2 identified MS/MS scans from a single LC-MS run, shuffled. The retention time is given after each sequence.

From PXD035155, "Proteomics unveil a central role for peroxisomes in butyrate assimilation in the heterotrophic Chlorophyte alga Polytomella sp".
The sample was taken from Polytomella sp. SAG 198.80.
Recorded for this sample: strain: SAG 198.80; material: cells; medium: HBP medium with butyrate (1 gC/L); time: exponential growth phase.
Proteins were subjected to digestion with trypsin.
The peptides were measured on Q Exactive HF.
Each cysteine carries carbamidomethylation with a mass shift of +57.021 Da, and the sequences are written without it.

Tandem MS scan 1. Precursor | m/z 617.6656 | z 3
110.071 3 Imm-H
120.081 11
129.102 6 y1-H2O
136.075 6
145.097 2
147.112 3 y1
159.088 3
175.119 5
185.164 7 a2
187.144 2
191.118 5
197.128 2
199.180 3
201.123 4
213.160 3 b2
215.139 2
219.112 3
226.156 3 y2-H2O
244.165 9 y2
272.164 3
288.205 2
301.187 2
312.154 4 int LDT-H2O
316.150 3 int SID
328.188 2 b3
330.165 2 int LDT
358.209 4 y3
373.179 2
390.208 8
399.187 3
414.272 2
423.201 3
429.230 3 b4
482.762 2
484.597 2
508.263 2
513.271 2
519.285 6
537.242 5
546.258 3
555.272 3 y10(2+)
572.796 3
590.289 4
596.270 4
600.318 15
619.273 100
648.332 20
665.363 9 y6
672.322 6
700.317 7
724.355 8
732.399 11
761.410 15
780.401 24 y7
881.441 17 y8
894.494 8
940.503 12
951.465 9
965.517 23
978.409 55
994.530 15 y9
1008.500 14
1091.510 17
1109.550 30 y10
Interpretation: VLDTLSIDLTN[+0.9840]GHINPK (prob. 98%)
Eluted at 35.1 min

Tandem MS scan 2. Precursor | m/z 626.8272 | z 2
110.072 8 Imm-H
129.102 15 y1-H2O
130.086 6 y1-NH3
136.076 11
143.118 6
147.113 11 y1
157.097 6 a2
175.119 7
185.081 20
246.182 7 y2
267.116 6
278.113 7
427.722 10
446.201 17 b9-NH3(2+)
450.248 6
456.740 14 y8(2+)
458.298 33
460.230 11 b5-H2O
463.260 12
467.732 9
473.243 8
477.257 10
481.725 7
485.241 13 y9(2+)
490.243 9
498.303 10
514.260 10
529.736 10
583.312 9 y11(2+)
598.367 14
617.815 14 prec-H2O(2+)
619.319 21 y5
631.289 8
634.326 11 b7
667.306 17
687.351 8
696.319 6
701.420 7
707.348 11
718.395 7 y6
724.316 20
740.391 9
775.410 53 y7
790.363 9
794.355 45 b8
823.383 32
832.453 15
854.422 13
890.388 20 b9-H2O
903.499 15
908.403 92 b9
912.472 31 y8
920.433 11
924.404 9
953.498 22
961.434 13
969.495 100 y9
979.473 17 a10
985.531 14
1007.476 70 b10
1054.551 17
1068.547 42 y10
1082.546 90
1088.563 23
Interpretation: SPVGHGVCNVVK (prob. 99%)
Eluted at 11.7 min